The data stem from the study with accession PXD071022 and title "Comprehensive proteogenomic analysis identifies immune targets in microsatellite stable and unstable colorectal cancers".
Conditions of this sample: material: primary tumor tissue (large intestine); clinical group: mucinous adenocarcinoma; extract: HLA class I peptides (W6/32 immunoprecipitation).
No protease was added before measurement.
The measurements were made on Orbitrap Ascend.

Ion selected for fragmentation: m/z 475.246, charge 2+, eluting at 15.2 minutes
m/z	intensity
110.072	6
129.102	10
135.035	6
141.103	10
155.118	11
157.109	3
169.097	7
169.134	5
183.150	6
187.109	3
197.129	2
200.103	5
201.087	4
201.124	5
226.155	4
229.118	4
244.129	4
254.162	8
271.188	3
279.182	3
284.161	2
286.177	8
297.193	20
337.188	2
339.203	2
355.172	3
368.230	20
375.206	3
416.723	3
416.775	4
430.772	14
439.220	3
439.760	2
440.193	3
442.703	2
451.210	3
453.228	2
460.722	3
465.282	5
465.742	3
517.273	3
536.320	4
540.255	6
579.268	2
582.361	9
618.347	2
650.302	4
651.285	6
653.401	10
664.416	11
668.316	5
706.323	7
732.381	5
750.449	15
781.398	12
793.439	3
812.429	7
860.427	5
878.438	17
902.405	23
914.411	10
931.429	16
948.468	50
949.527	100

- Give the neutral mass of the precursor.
  948.477 Da, calculated as (m/z − 1.00728) × 2.

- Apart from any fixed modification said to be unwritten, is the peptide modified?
  Negative.

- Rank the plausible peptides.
  1. APLQGQHQA: 99%

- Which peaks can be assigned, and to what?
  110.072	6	imm(H)
129.102	10	unassigned
135.035	6	unassigned
141.103	10	a2
155.118	11	unassigned
157.109	3	unassigned
169.097	7	b2
169.134	5	unassigned
183.150	6	unassigned
187.109	3	unassigned
197.129	2	unassigned
200.103	5	y2-18
201.087	4	y2-17
201.124	5	unassigned
226.155	4	unassigned
229.118	4	unassigned
244.129	4	unassigned
254.162	8	unassigned
271.188	3	unassigned
279.182	3	unassigned
284.161	2	unassigned
286.177	8	unassigned
297.193	20	unassigned
337.188	2	unassigned
339.203	2	unassigned
355.172	3	y3
368.230	20	unassigned
375.206	3	unassigned
416.723	3	unassigned
416.775	4	unassigned
430.772	14	unassigned
439.220	3	unassigned
439.760	2	unassigned
440.193	3	unassigned
442.703	2	unassigned
451.210	3	unassigned
453.228	2	unassigned
460.722	3	unassigned
465.282	5	unassigned
465.742	3	unassigned
517.273	3	unassigned
536.320	4	unassigned
540.255	6	y5
579.268	2	unassigned
582.361	9	unassigned
618.347	2	unassigned
650.302	4	unassigned
651.285	6	y6-17
653.401	10	unassigned
664.416	11	unassigned
668.316	5	y6
706.323	7	unassigned
732.381	5	b7
750.449	15	unassigned
781.398	12	y7
793.439	3	unassigned
812.429	7	unassigned
860.427	5	b8
878.438	17	y8
902.405	23	unassigned
914.411	10	unassigned
931.429	16	unassigned
948.468	50	unassigned
949.527	100	unassigned

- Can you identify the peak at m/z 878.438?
  m/z: 878.438 | Ion: y8 | Description: the last 8 residues (PLQGQHQA), charge 1+